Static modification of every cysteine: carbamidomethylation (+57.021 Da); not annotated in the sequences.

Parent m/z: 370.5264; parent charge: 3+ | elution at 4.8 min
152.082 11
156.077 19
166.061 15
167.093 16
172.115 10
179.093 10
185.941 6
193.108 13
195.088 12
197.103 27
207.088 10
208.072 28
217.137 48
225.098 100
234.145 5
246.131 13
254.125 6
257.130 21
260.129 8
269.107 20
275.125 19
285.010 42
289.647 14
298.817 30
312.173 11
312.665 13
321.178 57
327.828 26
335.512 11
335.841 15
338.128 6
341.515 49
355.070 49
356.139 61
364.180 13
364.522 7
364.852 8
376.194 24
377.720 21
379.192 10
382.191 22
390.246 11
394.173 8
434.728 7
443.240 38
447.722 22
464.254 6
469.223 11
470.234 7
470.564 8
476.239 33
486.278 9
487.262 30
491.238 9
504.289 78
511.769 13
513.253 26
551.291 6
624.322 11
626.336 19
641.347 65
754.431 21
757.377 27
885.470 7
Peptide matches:
#1 SHMIHNRSK (almost certain, 99%)
Monoisotopic mass: 1108.5560 Da
Precursor mass error: +1.2 ppm
Intensity explained: 52%
Protein match: 3-hydroxy-3-methylglutaryl-coenzyme A reductase (HMGCR, P04035)
Location: 865-873
Precursor neutral mass: 1108.557 Da
Residues the ladder does not order: S8-K9
Ion assignments: 197.10 = a2, 207.09 = b2-H2O, 225.10 = b2, 234.15 = y2, 269.11 = internal-HM, 312.17 = y5-H2O^2, 312.67 = y5-NH3^2, 321.18 = y5^2, 338.13 = b3-H2O, 341.52 = y8^3, 356.14 = b3, 364.52 = precursor-H2O^3, 364.85 = precursor-NH3^3, 377.72 = y6^2, 382.19 = internal-HMI, 390.25 = y3, 434.73 = y7-NH3^2, 443.24 = y7^2, 469.22 = b4, 486.28 = y4-H2O, 487.26 = y4-NH3, 504.29 = y4, 511.77 = y8^2, 624.32 = y5-NH3, 641.35 = y5, 754.43 = y6, 885.47 = y7

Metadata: Species listed for the study: Homo sapiens and Mus musculus. Sample details: genotype: JMJD5 catalytically dead mutant. The sample was digested using trypsin. Instrument: Orbitrap Fusion Lumos (fragmentation by HCD).